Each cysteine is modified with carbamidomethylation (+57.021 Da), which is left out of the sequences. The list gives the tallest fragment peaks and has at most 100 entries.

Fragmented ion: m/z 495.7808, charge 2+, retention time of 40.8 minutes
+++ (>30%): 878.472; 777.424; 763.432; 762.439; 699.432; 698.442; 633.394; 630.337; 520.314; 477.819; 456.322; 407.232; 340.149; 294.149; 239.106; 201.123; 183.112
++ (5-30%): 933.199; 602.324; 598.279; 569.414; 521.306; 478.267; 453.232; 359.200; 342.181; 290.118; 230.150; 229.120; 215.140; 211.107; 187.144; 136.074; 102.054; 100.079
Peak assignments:
102.05 → a1
201.12 → a2
211.11 → b2-H2O
229.12 → b2
230.15 → y2-CH4SO
294.15 → y2
340.15 → b3-H2O
407.23 → y3
453.23 → b4-H2O
520.31 → y4
633.39 → y5
698.44 → y6-CH4SO
762.44 → y6
Peptide candidates: {"EVELLIM[Oxidation]K": 0.99}
Calculated monoisotopic mass: 989.5467 Da
Precursor error: +0.3 ppm
Bonds covered: 5 of 7
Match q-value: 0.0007
Precursor neutral mass: 989.547 Da

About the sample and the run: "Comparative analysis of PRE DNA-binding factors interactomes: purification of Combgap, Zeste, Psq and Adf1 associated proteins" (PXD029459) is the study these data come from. Source organism: Drosophila melanogaster. The sample: strain: S2 cells; material: nuclear extract; extract: immunoprecipitation eluate. Enzymatic digestion was performed using trypsin. Analysis was carried out on Orbitrap Fusion Lumos.